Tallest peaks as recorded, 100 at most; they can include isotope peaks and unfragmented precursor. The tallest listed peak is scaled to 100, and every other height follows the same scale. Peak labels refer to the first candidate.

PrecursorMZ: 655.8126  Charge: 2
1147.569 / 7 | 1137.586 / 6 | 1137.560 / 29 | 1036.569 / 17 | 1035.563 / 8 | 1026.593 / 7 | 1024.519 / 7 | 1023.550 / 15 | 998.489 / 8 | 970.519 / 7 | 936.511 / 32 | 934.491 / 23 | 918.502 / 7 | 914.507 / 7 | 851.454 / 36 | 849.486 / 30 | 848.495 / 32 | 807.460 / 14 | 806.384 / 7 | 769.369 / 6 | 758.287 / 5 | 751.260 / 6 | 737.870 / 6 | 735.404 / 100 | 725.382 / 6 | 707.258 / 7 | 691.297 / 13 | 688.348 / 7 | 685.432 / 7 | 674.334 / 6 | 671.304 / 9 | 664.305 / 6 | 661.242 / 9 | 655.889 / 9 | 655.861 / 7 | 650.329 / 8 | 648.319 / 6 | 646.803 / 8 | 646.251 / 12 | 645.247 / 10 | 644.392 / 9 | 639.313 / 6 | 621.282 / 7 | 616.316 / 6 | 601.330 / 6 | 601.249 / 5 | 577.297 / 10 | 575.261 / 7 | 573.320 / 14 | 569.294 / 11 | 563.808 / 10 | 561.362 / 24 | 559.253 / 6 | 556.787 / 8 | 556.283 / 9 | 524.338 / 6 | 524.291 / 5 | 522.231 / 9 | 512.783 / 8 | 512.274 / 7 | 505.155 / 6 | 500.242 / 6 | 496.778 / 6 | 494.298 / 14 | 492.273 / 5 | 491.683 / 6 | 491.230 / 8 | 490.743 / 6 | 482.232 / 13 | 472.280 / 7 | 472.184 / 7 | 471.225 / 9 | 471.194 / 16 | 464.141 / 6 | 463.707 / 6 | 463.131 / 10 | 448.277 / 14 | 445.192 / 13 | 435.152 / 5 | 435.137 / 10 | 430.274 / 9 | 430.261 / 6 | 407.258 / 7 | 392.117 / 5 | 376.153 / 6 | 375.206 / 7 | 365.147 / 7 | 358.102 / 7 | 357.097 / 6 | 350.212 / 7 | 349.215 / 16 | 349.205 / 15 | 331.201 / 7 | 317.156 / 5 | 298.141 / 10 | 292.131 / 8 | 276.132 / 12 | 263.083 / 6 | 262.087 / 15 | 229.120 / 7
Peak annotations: y3 = 349.205, y4 = 448.277, y5 = 561.362, y6 = 735.404, y7 = 848.495, y9 = 1137.560, y9^2+ = 569.294, b3 = 463.131, y3-H2O = 331.201, y4-H2O = 430.261, a3 = 435.137, precursor-H2O^2+ = 646.803, y3 isotope = 350.212
Proposed peptide: [+42.0106]-MDC[+71.0371]LC[+71.0371]IVTTK
ID confidence: almost certain
PTMs: acetylation on the N-terminus, propionamide on C3 and propionamide on C5
Chemical formula: C54H95N13O18S3
Precursor mass error: +2.0 ppm
Share of listed intensity explained: 26%
Backbone bonds with an ion: 6 of 9
Protein: Disks large homolog 4 (DLG4, P78352)
Position in protein: 1-10
Species: Homo sapiens

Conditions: Sample from Homo sapiens. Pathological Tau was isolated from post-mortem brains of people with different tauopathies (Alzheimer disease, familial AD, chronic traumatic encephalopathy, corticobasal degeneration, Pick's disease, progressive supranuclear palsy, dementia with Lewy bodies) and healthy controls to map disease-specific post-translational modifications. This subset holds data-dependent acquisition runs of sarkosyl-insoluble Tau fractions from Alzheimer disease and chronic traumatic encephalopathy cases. The sample: material: cerebral cortex; clinical group: Alzheimer disease; extract: sarkosyl-insoluble fraction. Cleavage enzyme: trypsin. Source instrument: timsTOF Pro.